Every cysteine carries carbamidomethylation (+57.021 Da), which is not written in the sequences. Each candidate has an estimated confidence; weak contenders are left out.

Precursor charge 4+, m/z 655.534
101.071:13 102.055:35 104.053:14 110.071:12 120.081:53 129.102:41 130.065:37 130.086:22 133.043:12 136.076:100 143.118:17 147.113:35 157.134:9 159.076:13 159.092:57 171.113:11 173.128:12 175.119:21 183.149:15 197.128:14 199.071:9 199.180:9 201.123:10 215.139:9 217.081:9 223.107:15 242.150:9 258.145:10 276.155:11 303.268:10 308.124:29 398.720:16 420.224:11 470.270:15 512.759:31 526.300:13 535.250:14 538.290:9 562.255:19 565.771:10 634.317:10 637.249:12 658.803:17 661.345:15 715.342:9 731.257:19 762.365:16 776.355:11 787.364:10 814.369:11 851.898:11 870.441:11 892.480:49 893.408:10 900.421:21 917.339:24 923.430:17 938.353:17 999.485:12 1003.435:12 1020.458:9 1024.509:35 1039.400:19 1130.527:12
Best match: KPDCDDWESGLN[+0.9840]AMECALHLEK, probability 0.95
Chemical formula: C109H167N29O40S3 | Monoisotopic mass: 2618.1087 Da | Share of listed intensity explained: 33% | Backbone bonds with an ion: 11 of 21 | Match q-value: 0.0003 | Protein: Ferritin heavy chain (FTH1, P02794) | Taxon: Homo sapiens | Residues whose order the peaks leave open: K1-D6, S9-G10, N12-A13, C16-L18, H19-L20
Peak identities: 159.092: imm W, 129.102: y1-H2O, 147.113: y1, 102.055: imm E, 917.339: b7, 130.086: y1-NH3, 731.257: b6, 658.803: y11^2+, 104.053: imm M, 526.300: y4, 1130.527: y9, 133.043: imm C(cam), 999.485: y8, 110.071: imm H, 276.155: y2, 870.441: y7, 851.898: y15^2+, 565.771: y9^2+, 258.145: y2-H2O, 787.364: y14^2+, 715.342: y12^2+

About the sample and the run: Sample origin: Homo sapiens. Recorded for this sample: material: brain tissue; clinical group: idiopathic Parkinson's disease. Enzymatic digestion was performed using trypsin. Fragmentation was carried out by HCD, with Q Exactive HF as the instrument.